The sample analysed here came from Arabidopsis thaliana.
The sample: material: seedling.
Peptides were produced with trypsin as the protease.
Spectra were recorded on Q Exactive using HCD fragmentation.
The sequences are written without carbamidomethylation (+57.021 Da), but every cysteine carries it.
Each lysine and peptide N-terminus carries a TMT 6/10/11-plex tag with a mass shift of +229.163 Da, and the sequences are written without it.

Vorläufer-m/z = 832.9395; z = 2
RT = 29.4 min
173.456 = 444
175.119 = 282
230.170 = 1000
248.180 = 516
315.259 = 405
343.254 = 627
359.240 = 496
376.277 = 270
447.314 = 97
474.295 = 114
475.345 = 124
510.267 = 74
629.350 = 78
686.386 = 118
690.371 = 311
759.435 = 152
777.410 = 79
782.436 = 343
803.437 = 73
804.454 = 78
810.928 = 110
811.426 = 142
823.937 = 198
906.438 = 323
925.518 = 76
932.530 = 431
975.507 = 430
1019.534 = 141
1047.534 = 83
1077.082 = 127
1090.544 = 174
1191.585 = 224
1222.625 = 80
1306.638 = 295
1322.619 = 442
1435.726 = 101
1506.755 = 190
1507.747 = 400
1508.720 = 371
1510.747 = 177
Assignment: IMTDSELATDLAR
Posterior probability: 99%
Other possibilities: none
Modified residues: only the fixed ones
Chemical formula: C67[13C]4H122N17[15N]O25S
Monoisotopic mass: 1663.8654 Da
Precursor mass error: -0.6 ppm
Cleavages seen: 8 of 12
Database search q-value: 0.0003
Measured neutral mass: 1663.864 Da
Order not shown by the fragments: T3-D4, A8-D10, L11-A12
Annotated peaks:
| m/z | ion |
|---|---|
| 175.119 | y1 +R |
| 359.240 | y3 +LA |
| 759.435 | y7 |
| 975.507 | y9 +SE |
| 1191.585 | y11 +TD |
| 1322.619 | y12 +M |
| 343.254 | b1 +I |
| 474.295 | b2 +M |
| 690.371 | b4 +TD |
| 777.410 | b5 +S |
| 906.438 | b6 +E |
| 1019.534 | b7 +L |
| 1306.638 | b10 +ATD |
| 315.259 | a1 |
| 823.937 | precursor-H2O++ |
| 230.170 | whole tag |